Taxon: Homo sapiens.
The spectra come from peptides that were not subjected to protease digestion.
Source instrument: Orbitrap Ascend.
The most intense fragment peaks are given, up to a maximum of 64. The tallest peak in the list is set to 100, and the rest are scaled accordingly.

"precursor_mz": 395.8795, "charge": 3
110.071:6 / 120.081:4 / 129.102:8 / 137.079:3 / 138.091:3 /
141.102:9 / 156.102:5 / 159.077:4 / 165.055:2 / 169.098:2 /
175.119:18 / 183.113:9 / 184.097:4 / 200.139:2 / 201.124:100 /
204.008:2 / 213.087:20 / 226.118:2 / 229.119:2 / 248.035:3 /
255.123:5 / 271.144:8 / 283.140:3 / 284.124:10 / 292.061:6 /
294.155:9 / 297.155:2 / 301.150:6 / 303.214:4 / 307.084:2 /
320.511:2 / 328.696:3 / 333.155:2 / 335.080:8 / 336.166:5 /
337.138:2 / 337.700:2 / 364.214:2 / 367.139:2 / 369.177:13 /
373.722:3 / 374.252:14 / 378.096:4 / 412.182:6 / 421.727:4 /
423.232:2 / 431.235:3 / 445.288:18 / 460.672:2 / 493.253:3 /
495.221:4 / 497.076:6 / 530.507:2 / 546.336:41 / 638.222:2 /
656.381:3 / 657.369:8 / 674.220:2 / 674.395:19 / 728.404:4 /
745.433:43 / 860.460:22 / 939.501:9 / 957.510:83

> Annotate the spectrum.
  175.119 y1
  200.139 internal AK
  201.124 a2
  213.087 internal PD
  229.119 b2
  283.140 internal AQT-H2O
  284.124 internal PDA
  301.150 internal AQT
  303.214 y2
  328.696 y6-H2O²⁺
  337.700 y6²⁺
  364.214 y7-H2O²⁺
  374.252 y3
  412.182 internal PDAQ
  421.727 y8-H2O²⁺
  445.288 y4
  546.336 y5
  656.381 y6-H2O
  657.369 y6-NH3
  674.395 y6
  728.404 y7-NH3
  745.433 y7
  860.460 y8
  939.501 y9-H2O
  957.510 y9

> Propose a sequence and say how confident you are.
  DLPDAQTAAKR | 99%

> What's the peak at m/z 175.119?
m/z 175.119 is identified as y1, representing the last residue (R), charge 1+.

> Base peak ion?
That peak, m/z 201.124, is a2: the first 2 residues (DL), charge 1+, minus CO.

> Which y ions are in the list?
y1, y2, y3, y4, y5, y6, y7, y8 and y9.

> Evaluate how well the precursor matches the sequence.
With a calculated m/z of 395.8789, the error comes to +1.4 ppm.